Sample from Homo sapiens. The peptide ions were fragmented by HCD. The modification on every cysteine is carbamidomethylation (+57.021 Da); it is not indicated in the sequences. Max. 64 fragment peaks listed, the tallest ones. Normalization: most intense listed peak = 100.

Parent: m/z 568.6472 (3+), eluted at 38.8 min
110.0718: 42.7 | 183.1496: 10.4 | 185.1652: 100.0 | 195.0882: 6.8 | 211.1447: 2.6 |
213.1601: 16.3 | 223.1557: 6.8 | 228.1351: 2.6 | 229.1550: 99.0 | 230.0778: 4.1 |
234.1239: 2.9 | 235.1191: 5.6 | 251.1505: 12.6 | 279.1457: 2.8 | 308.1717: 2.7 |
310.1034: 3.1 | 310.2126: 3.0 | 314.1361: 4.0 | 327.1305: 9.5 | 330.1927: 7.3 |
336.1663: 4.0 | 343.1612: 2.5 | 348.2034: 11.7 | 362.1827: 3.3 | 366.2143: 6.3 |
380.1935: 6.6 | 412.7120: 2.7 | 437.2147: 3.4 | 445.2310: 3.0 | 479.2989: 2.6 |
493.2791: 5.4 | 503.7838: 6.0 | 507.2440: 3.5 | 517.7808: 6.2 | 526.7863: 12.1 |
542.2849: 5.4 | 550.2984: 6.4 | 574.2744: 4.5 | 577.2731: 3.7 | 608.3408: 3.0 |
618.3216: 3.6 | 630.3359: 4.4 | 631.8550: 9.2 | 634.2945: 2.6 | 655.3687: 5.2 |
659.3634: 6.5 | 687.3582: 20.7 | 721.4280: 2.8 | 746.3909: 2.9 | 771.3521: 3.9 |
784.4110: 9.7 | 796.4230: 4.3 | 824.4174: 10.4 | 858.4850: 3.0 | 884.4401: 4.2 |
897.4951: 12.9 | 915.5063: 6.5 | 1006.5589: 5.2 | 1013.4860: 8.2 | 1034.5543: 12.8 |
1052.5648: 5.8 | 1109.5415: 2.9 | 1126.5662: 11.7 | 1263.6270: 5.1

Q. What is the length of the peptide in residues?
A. The peptide has 15 residues.

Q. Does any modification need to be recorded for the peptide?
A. No, none.

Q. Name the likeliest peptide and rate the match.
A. {"VINDPIHGHIELHPL": 0.99}

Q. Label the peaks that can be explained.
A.
185.1652  a2
229.1550  y2
110.0718  Imm-H
213.1601  b2
897.4951  y8-H2O
1034.5543  y9-H2O
251.1505  internal IH
526.7863  y9++
348.2034  y3-H2O
327.1305  internal NDP
631.8550  y11++
195.0882  internal HG
223.1557  internal IH-CO
380.1935  internal HIE
915.5063  y8
366.2143  y3
517.7808  y9-H2O++
1052.5648  y9
235.1191  internal HP
542.2849  internal PIHGH
493.2791  internal HIEL
655.3687  internal PIHGHI
230.0778  internal ND
437.2147  internal GHIE
362.1827  internal HIE-H2O
608.3408  y5
858.4850  y7
445.2310  internal IHGH
746.3909  y13++
721.4280  y6
308.1717  internal IHG
211.1447  y2-H2O
228.1351  internal IN
479.2989  y4
343.1612  internal IND

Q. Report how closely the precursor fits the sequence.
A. Compared with the calculated m/z (568.6458), the error amounts to +2.5 ppm.

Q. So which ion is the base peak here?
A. The m/z 185.1652 peak is a2, meaning the first 2 residues (VI), charge 1+, minus CO.

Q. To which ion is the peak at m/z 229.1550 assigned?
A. m/z 229.1550 is y2: the last 2 residues (PL), charge 1+.

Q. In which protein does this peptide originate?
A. Deoxynucleoside triphosphate triphosphohydrolase SAMHD1 (SAMHD1, Q9Y3Z3), residues 117 to 131.